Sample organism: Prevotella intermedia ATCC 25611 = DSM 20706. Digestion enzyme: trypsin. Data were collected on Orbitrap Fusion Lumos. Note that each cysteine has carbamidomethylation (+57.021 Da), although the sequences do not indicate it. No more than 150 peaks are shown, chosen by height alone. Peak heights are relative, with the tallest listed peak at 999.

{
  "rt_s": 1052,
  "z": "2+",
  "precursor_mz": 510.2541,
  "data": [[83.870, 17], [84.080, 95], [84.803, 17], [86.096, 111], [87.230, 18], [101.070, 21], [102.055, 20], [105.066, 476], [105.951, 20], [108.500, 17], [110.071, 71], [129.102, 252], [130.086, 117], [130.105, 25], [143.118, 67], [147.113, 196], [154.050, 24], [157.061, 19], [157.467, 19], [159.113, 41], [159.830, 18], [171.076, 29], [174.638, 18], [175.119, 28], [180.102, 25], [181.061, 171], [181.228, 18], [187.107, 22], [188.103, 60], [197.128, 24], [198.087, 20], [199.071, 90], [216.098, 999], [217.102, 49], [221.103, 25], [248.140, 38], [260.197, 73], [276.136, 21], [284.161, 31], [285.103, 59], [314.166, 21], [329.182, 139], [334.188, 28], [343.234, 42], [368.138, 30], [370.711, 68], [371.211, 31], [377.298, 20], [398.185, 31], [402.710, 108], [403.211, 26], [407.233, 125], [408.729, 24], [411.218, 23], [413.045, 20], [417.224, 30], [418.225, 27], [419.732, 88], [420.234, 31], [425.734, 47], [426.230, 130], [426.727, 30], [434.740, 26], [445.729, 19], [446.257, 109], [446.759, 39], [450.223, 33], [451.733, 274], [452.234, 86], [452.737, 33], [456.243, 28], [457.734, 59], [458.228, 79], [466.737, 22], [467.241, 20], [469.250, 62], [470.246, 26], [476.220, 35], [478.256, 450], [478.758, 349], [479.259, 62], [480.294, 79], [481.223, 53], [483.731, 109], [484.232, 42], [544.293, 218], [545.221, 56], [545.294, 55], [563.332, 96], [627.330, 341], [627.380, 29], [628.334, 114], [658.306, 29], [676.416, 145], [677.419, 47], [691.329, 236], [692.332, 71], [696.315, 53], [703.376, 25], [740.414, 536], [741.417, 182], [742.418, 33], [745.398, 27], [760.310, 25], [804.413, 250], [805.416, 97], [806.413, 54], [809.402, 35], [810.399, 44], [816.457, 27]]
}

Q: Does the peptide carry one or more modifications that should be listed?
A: Yes, it bears oxidation on M4 and oxidation on M6.

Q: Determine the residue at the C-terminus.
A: Lysine [K].

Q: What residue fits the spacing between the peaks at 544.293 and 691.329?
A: For a gap of 147.036, the match is methionine (M) with oxidation, with residue mass 147.035.

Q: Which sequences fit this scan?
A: {"SQIM(ox)HM(ox)LK": 0.99}

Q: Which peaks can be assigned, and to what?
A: 84.080 K-NH3 immonium, 86.096 L/I immonium, 101.070 Q immonium, 110.071 H immonium, 129.102 y1-H2O, 130.086 y1-NH3, 130.105 y1-H2O isotope, 147.113 y1, 188.103 a2, 198.087 b2-H2O, 199.071 b2-NH3, 216.098 b2, 217.102 b2 isotope, 260.197 y2, 329.182 b3, 343.234 y3-CH4SO, 370.711 y6-CH4SO 2+, 371.211 y6-CH4SO 2+ isotope, 398.185 internal IM(ox)H, 402.710 y6 2+, 403.211 y6 2+ isotope, 407.233 y3, 434.740 y7-CH4SO 2+, 458.228 y7-NH3 2+, 466.737 y7 2+, 467.241 y7 2+ isotope, 476.220 b4, 478.256 parent-CH4SO 2+, 478.758 parent-CH4SO 2+ isotope, 479.259 parent-CH4SO 2+ 2nd isotope, 480.294 y4-CH4SO, 544.293 y4, 545.221 internal IM(ox)HM(ox), 545.294 y4 isotope, 627.330 y5-CH4SO, 628.334 y5-CH4SO isotope, 691.329 y5, 692.332 y5 isotope, 696.315 b6-CH4SO, 740.414 y6-CH4SO, 741.417 y6-CH4SO isotope, 742.418 y6-CH4SO 2nd isotope, 760.310 b6, 804.413 y6, 805.416 y6 isotope, 806.413 y6 2nd isotope, 809.402 b7-CH4SO

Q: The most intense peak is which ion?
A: The signal at m/z 216.098 is annotated b2: the first 2 residues (SQ), charge 1+.